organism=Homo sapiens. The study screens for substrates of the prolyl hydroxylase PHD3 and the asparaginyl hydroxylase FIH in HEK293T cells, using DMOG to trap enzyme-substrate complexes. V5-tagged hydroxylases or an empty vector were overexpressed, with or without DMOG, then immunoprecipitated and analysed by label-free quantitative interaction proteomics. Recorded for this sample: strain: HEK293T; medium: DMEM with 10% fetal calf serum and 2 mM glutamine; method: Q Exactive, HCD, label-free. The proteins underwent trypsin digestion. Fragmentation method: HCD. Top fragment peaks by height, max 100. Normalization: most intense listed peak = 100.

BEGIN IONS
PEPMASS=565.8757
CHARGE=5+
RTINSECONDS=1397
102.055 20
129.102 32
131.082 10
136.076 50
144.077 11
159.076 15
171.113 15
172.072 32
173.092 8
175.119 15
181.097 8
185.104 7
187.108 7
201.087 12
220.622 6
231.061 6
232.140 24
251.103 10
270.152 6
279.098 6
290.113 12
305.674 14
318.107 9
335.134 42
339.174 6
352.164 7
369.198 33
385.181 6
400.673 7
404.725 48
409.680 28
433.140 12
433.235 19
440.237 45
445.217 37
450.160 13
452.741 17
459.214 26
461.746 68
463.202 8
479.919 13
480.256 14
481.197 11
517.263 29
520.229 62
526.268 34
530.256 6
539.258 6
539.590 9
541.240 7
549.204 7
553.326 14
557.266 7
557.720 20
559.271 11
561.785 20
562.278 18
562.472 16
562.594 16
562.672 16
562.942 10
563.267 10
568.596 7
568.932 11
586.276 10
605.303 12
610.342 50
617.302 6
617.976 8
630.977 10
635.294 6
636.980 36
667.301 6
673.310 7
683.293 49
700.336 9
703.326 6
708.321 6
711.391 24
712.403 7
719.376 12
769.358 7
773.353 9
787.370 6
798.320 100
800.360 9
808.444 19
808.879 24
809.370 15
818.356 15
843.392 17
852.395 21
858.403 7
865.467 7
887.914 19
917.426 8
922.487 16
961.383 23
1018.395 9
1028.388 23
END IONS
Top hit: DDKKDTDVGGGGKGTGGASAEGGPTGLAHGR (prob. 99%)
Elemental formula: C113H185N39O46
Intensity explained: 56%
Bond coverage: 19 of 30
Species: Homo sapiens
Ion assignments: 102.055 = imm. E, 131.082 = GT-28 internal, 159.076 = GT internal, 171.113 = GL internal, 172.072 = GGG internal, 173.092 = AE-28 internal, 175.119 = y(1), 185.104 = y(3)(2+), 201.087 = AE internal, 220.622 = y(4)(2+), 231.061 = b(2), 232.140 = y(2), 270.152 = y(8)(3+), 305.674 = y(6)(2+), 352.164 = b(6)(2+), 369.198 = y(3), 400.673 = b(7)-18(2+), 404.725 = y(8)(2+), 409.680 = b(7)(2+), 433.235 = y(9)(2+), 440.237 = y(4), 452.741 = y(10)-18(2+), 459.214 = b(8)(2+), 461.746 = y(10)(2+), 517.263 = y(11)-18(2+), 526.268 = y(11)(2+), 539.590 = b(18)(3+), 553.326 = y(5), 561.785 = y(12)(2+), 562.278 = prec-18(5+), 562.472 = prec-17(5+), 562.672 = prec-17(5+)+i, 568.596 = b(19)(3+), 568.932 = b(19)(3+)+i, 605.303 = y(13)(2+), 610.342 = y(6), 617.976 = y(22)(3+), 635.294 = b(21)(3+), 636.980 = y(23)(3+), 673.310 = b(23)(3+), 703.326 = b(6), 711.391 = y(7), 773.353 = b(17)(2+), 800.360 = b(18)-17(2+), 808.444 = y(8), 808.879 = b(18)(2+), 818.356 = b(7), 843.392 = b(19)-18(2+), 852.395 = b(19)(2+), 865.467 = y(9), 887.914 = b(20)(2+), 917.426 = b(8), 922.487 = y(10)